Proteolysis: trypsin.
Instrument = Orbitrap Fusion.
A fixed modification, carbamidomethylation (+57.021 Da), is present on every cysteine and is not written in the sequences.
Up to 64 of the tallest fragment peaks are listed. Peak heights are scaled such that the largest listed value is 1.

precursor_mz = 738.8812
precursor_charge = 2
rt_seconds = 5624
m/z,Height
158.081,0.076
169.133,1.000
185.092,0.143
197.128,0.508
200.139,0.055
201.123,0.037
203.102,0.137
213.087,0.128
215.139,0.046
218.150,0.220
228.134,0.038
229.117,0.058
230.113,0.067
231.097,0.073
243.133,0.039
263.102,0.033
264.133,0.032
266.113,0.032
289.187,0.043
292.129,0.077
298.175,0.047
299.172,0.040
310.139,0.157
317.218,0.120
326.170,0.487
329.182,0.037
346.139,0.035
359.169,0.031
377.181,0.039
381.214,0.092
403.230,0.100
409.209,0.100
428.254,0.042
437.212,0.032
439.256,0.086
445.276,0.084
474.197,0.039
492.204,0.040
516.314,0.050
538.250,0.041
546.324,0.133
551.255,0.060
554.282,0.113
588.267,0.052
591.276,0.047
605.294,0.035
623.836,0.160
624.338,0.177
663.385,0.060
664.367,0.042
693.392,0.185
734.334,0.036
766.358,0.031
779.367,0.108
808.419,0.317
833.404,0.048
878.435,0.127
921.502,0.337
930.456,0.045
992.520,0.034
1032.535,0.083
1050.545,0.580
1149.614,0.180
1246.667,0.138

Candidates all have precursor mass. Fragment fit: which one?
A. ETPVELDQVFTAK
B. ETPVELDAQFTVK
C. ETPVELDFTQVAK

ETPVELDFTQVAK (C). Ion types: b and y; matched: 9 for A, 8 for B and 12 for C.

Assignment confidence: firm
Fragment annotation: internal PV-CO 169.133 | internal PV 197.128 | y(2)-H2O 200.139 | y(2)-NH3 201.123 | a(2) 203.102 | b(2)-H2O 213.087 | internal EL-CO 215.139 | y(2) 218.150 | internal QV 228.134 | internal VE 229.117 | internal TQ 230.113 | b(2) 231.097 | internal EL 243.133 | internal DF 263.102 | internal TPV 298.175 | internal QVA 299.172 | b(3)-H2O 310.139 | y(3) 317.218 | internal PVE 326.170 | internal TQV 329.182 | internal FTQ-H2O 359.169 | internal FTQ 377.181 | b(4)-H2O 409.209 | y(4)-NH3 428.254 | internal PVEL 439.256 | y(4) 445.276 | b(5)-H2O 538.250 | y(5) 546.324 | internal PVELD 554.282 | y(11) 2+ 623.836 | y(11) 2+ isotope 624.338 | y(6) 693.392 | b(7)-H2O 766.358 | y(7) 808.419 | y(8) 921.502 | y(9)-H2O 1032.535 | y(9) 1050.545 | y(10) 1149.614 | y(11) 1246.667
Likely co-fragmented peptide: LGEHNIDVLEGNEQFINAAK/3 at m/z 737.71, with y(3) 289.187 | y(4) 403.230 | b(4) 437.212 | y(5) 516.314 | b(5) 551.255 | y(6) 663.385 | b(7) 779.367 | b(8) 878.435